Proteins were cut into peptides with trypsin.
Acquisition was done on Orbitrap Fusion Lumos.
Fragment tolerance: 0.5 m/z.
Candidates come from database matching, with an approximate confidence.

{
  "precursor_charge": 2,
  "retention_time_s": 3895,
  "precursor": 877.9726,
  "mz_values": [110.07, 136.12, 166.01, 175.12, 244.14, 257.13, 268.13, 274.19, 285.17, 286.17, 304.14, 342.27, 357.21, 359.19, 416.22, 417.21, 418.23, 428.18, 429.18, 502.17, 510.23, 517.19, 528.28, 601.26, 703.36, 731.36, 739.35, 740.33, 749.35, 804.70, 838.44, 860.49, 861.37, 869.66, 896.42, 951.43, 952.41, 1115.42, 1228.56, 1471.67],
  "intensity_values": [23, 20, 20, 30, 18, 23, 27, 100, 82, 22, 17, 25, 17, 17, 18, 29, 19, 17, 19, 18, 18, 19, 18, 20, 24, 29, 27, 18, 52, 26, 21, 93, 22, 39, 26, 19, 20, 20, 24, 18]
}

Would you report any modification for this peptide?
Modifications to report: none.

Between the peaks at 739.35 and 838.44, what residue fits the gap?
Observed difference: 99.09. Matching residue: valine (V). Residue mass: 99.07.

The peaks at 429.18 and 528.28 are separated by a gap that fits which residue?
The spacing of 99.10 matches valine (V), whose residue mass is 99.07.

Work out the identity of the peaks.
y1 +R	175.12
y3 +AL	359.19
y6 +HNE	739.35
y7 +V	838.44
y8 +L	951.43
y14^2	804.70
b2 +FH	285.17
b4 +GS	429.18
b5 +V	528.28
b2-NH3	268.13
b5-H2O	510.23
a2	257.13
b3 or y3-NH3	342.27
immonium H	110.07
immonium Y	136.12

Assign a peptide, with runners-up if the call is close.
FHGSVLYLVHNEALR
How sure: very strong, 99%

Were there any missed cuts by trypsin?
Missed sites: 0.

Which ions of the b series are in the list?
b2, b4 and b5.